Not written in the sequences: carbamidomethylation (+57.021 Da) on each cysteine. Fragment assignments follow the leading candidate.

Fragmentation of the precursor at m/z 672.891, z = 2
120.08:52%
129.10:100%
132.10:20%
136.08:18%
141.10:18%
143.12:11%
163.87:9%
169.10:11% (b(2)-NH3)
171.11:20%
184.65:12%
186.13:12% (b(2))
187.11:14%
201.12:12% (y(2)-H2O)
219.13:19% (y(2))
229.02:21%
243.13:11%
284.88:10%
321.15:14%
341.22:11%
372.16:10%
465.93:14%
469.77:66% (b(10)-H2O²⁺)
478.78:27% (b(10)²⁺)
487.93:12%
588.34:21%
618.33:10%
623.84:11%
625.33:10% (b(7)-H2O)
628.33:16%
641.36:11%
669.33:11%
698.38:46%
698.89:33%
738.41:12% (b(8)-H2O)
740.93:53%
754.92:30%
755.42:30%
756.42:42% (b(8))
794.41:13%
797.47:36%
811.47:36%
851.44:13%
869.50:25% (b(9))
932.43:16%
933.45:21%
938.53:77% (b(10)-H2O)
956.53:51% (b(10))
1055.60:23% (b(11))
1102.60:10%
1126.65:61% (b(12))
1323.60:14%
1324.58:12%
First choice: KGAPTTSLISVAVT, 90%
Modifications: none
Theoretical neutral mass: 1343.7660 Da
Matched intensity: 35%
Backbone bonds with an ion: 6 of 13
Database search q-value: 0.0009
From protein: Alpha-aminoadipic semialdehyde dehydrogenase (ALDH7A1, P49419)
Position in protein: 218-231
Organism: Homo sapiens

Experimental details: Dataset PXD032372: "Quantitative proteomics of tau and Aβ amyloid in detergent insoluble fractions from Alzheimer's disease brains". The sample analysed here came from Homo sapiens. Sample details: material: frontal cortex; clinical group: Alzheimer's disease. Protein digestion was performed with Lys-N. Mass spectrometer Orbitrap Eclipse, fragmentation HCD.